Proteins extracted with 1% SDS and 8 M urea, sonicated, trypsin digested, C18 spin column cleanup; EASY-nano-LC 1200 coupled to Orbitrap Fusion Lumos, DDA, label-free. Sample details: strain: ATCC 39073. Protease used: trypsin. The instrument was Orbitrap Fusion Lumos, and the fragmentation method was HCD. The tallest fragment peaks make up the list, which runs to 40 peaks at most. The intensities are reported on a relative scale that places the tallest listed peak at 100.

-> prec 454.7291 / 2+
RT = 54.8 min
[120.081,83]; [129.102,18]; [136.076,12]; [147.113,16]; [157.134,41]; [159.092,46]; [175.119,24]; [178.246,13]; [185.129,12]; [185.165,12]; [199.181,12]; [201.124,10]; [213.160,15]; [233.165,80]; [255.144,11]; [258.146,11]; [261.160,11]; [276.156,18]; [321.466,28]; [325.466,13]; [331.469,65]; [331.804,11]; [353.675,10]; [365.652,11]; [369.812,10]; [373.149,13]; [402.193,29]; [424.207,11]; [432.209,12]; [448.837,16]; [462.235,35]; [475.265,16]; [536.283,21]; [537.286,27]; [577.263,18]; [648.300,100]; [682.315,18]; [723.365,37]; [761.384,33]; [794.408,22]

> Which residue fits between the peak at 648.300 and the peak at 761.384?
Observed difference: 113.084. Matching residue: leucine or isoleucine (L/I). Residue mass: 113.084.

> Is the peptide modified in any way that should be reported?
No reportable modification.

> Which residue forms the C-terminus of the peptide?
The residue is lysine (K).

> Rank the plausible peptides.
1. FLADWEK (secure, 99%)

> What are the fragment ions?
147.113 = y1, 276.156 = y2, 462.235 = y3, 577.263 = y4, 648.300 = y5, 761.384 = y6, 261.160 = b2, 129.102 = y1-H2O, 258.146 = y2-H2O, 233.165 = a2, 157.134 = int(LA-CO), 185.129 = int(LA), 373.149 = int(ADW), 120.081 = imm F, 159.092 = imm W

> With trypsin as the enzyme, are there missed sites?
Zero.

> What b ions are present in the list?
b2.

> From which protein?
Probable transaldolase (tal, Q2RFV4), residues 205 to 211 (other genes whose proteins hold it: 3).